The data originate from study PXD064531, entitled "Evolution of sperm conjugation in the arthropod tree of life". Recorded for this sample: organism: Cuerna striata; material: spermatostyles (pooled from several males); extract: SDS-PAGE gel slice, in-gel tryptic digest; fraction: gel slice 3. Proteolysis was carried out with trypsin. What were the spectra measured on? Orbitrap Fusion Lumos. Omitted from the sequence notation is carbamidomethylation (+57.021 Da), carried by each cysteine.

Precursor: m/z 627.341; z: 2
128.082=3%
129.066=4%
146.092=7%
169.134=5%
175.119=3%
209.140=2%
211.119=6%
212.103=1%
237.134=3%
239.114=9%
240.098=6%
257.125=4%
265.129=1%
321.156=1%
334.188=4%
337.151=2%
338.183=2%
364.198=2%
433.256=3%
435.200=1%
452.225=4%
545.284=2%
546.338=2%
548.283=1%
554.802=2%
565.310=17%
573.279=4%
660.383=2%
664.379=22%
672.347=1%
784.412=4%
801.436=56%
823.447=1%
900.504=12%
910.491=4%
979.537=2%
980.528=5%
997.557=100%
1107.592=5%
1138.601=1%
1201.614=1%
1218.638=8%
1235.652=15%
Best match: QQPVHVLNYR
Posterior probability: 99%
Runners-up: none found
PTMs: none | Elemental formula: C56H88N18O15 | Calculated monoisotopic mass: 1252.6677 Da | Intensity explained: 80% | Bond coverage: 8 of 9 | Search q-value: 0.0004 | From protein: Uncharacterized protein (g.15095, A0A1B6FW22) | Residues whose order the peaks leave open: none
Peaks accounted for:
175.12 y1
209.14 internal VH-CO
237.13 internal VH
239.11 b2-H2O
240.10 b2-NH3
257.13 b2
321.16 y2-NH3
334.19 internal PVH
337.15 b3-NH3
338.18 y2
433.26 internal PVHV
435.20 y3-NH3
452.23 y3
546.34 internal PVHVL
548.28 y4-NH3
554.80 y9-NH3^2+
565.31 y4
573.28 b5-NH3
660.38 internal PVHVLN
664.38 y5
672.35 b6-NH3
784.41 y6-NH3
801.44 y6
900.50 y7
980.53 y8-NH3
997.56 y8